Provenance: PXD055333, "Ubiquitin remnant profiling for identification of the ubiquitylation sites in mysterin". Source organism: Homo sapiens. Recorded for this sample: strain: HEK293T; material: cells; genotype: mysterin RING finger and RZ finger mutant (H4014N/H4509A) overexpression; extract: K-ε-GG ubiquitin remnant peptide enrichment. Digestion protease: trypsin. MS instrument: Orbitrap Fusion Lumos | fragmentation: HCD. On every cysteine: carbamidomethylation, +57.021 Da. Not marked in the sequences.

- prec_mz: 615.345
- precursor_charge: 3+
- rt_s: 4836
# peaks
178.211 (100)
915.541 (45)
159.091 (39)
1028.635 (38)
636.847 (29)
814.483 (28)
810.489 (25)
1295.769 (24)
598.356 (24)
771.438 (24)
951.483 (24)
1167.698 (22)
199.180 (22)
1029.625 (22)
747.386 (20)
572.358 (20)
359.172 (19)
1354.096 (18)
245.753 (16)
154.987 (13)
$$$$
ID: WTFNPAVLTK[+114.0429]ANIVR (90%)
Mods: a diglycine remnant of ubiquitin on K10 | Chemical formula: C85H134N24O22 | Monoisotopic mass: 1843.0105 Da | Matched intensity: 42% | Bond coverage: 5 of 14 | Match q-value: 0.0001 | From protein: E3 ubiquitin-protein ligase MIB1 (MIB1, Q86YT6) | Location: 304-318 | Species: Homo sapiens | Measured neutral mass: 1843.013 Da | Residues the ladder does not order: W1-N4, P5-V7, A11-R15
Annotated peaks: 572.358 (y5) | 814.483 (y6) | 915.541 (y7) | 1028.635 (y8) | 1295.769 (y11) | 636.847 (b10^2) | 359.172 (FNP internal) | 159.091 (Imm-W)